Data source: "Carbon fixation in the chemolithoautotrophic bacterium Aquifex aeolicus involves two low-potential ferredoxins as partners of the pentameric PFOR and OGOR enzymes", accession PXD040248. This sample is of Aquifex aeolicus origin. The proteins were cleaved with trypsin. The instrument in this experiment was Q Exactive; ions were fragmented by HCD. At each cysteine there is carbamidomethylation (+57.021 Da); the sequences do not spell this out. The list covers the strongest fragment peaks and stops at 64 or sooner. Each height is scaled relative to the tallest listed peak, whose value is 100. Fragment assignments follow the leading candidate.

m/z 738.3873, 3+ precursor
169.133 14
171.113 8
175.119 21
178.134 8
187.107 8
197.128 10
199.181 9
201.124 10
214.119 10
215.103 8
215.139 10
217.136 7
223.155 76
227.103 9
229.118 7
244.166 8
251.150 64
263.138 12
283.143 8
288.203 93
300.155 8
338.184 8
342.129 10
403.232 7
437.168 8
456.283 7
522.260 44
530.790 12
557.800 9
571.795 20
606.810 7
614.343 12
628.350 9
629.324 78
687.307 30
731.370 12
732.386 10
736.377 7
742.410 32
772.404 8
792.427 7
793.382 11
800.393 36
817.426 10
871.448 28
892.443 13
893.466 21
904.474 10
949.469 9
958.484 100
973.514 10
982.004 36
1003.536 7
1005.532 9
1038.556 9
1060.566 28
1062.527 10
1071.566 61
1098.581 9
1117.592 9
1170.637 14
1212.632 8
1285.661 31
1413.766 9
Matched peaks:
mz,ion
175.119,y1+ +R
288.203,y2+ +I
403.232,y3+ +D
629.324,y5+ +PE
742.410,y6+ +L
871.448,y7+ +E
958.484,y8+ +S
1071.566,y9+ +L
1170.637,y10+ +V
1285.661,y11+ +D
1413.766,y12+ +K
982.004,y17++
1038.556,y18++ +I
251.150,b2+ +HI
338.184,b3+ +S
687.307,b6+ +YGE
800.393,b7+ +I
522.260,b9++ +KD
571.795,b10++ +V
736.377,b13++ +LSE
223.155,a2+
772.404,a7+
732.386,prec-H2O+++
187.107,internal DV-CO
201.124,internal IS
215.103,internal DV
227.103,internal PE
229.118,internal DI
300.155,internal GEI
342.129,internal PED
437.168,internal SYGE
456.283,internal IKDV
Suggested sequence: HISYGEIKDVLSELPEDIR - 0.99
Modifications: none; Calculated mass: 2212.1376 Da; Cleavages seen: 15 of 18; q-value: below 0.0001; Organism: Aquifex aeolicus; Stretches of unproven order: Y4-E6, P15-E16